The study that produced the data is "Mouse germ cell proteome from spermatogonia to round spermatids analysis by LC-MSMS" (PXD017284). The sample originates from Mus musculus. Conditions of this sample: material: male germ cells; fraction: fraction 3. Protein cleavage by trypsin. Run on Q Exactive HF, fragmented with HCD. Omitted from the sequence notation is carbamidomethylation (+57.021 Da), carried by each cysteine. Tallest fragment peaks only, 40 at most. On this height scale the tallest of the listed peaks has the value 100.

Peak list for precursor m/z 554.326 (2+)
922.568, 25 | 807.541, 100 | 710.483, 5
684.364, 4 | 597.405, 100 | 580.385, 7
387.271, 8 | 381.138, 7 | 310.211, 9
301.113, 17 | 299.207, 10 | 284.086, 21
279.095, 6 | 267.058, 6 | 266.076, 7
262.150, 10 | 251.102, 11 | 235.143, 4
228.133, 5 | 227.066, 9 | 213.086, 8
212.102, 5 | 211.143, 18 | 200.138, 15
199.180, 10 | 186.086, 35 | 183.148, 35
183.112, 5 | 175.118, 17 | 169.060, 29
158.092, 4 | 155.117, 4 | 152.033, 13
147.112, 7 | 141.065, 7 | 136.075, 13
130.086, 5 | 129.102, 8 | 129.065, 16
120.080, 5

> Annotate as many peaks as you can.
a(2) = 158.092 | b(2)-NH3 = 169.060 | y(1) = 175.118 | int(PI-CO) = 183.148 | b(2) = 186.086 | int(PI) = 211.143 | int(DP) = 213.086 | b(3)-NH3 = 284.086 | y(5)^2 = 299.207 | b(3) = 301.113 | int(PIV) = 310.211 | b(4)-NH3 = 381.138 | y(3) = 387.271 | y(5)-NH3 = 580.385 | y(5) = 597.405 | y(6) = 710.483 | y(7) = 807.541 | y(8) = 922.568

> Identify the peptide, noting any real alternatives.
* GQDPIPIVLR [very high, 99%]

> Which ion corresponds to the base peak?
It is y(5) at m/z 597.405: the last 5 residues (PIVLR), charge 1+.